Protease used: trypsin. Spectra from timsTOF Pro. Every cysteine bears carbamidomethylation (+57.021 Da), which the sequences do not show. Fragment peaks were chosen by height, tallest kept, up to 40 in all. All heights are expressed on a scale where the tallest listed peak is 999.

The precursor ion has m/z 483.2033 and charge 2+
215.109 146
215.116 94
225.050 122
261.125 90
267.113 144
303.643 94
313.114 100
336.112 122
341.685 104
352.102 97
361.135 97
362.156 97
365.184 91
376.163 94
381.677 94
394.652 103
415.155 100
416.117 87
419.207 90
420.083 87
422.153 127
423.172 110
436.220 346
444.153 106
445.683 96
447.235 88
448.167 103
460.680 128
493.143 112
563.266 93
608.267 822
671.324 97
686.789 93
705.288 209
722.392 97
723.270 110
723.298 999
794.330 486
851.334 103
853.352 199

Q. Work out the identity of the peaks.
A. y3 = 365.184 | y4 = 436.220 | y6 = 608.267 | y7 = 723.298 | y8 = 794.330 | b6 = 415.155 | y2-NH3 = 261.125 | y7-H2O = 705.288 | y10-H2O(2+) = 445.683

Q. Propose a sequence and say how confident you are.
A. GGGADGDASMK (very high, 99%)